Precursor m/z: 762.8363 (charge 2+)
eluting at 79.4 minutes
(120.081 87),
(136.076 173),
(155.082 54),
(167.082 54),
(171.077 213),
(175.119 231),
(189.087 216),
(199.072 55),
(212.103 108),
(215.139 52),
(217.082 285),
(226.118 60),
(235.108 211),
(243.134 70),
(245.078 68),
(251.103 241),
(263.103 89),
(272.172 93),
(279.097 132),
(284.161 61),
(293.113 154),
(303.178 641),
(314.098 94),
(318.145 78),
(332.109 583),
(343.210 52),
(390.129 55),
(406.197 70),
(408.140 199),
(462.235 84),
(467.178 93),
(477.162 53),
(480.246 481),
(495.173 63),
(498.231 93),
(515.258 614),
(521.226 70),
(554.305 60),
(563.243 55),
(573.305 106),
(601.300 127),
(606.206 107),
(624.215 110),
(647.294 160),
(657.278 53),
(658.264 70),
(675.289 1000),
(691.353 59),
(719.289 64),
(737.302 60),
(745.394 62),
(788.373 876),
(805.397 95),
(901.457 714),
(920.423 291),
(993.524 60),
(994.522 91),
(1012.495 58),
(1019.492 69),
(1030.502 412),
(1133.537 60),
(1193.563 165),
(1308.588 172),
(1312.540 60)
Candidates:
  DFENVDNSNFAPR, firm, 99%
Modifications: none; Intensity explained: 20%; Cleavages seen: 9 of 12; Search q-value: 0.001; Precursor neutral mass: 1523.658 Da; Residues the ladder does not order: D1-F2, S8-F10
Interpreted peaks:
  120.08 imm(F)
  175.12 y1
  235.11 a2
  263.10 b2
  272.17 y2
  343.21 y3
  691.35 y6
  788.37 y7-NH3
  805.40 y7
  920.42 y8
  1019.49 y9
  1133.54 y10

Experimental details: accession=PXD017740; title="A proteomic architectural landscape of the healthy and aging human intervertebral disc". The sample was sourced from Homo sapiens. Spatial proteomics of human lumbar intervertebral discs from a young and an aged cadaver, sampling 11 locations (outer and inner annulus fibrosus, nucleus pulposus and transition zone) across three disc levels to build a reference proteome and describe age-related changes. Recorded for this sample: material: intervertebral disc; extract: 4M guanidine hydrochloride extract, tryptic peptides; fraction: high pH reversed-phase fraction 2. Proteins were digested with trypsin. Spectra were recorded on Orbitrap Fusion Lumos using HCD fragmentation.